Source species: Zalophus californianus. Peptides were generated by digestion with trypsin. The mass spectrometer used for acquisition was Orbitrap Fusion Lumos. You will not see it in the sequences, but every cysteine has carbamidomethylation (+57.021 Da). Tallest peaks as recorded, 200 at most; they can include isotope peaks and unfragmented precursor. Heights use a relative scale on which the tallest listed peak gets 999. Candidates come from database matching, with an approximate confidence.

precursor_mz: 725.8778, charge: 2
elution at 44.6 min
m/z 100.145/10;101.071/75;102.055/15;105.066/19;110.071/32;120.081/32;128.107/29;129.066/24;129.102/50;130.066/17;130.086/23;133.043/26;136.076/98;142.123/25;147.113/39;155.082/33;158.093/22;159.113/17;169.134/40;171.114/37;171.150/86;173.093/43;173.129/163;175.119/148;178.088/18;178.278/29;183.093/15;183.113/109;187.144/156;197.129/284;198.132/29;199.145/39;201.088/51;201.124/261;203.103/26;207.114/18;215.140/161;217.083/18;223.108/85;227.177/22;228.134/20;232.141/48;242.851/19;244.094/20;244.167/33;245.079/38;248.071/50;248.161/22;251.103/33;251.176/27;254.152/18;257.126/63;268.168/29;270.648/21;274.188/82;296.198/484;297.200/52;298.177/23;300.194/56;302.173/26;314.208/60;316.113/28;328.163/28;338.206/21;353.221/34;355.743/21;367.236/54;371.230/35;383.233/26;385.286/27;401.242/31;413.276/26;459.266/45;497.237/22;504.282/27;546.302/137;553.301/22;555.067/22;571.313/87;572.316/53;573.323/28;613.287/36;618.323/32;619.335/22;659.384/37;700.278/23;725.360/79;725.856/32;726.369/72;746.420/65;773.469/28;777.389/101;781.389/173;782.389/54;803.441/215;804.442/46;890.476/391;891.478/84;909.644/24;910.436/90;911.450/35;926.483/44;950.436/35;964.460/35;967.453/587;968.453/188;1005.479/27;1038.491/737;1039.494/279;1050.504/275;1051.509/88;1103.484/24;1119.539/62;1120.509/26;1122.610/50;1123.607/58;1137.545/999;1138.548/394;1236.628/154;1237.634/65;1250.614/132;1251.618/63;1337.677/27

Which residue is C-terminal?
R, arginine.

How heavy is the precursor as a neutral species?
Evaluating 2 × (m/z − 1.00728) gives 1449.741 Da.

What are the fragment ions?
1137.55: y10, 1038.49: y9, 967.45: y8, 296.20: b3-18, 1138.55: y10 iso1, 197.13: b2-18, 1039.49: y9 iso1, 201.12: internal TV, 968.45: y8 iso1, 781.39: y6, 173.13: internal TV-28, 215.14: b2, 187.14: a2, 1236.63: y11, 175.12: y1, 183.11: internal TV-18, 136.08: Imm-Y, 910.44: y7, 171.15: internal VV-28, 274.19: y2, 101.07: internal AG-28, 1237.63: y11 iso1, 1119.54: y10-18, 314.21: b3, 300.19: internal TVV, 782.39: y6 iso1, 297.20: b3-18 iso1, 199.15: internal VV, 171.11: internal VA, 371.23: internal TVVA, 950.44: y8-17, 618.32: y5, 198.13: b2-18 iso1, 504.28: y4, 1337.68: y12, 413.28: b4, 129.07: internal AG, 158.09: y1-17, 228.13: internal VAG, 102.06: Imm-E

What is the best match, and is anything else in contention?
ITVVAGEYNTEVR
Estimated confidence: 0.99

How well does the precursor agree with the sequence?
By calculation the m/z is 725.8805, which means an error of -3.7 ppm.

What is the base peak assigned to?
m/z 1137.545 = y10; the last 10 residues (VAGEYNTEVR), charge 1+.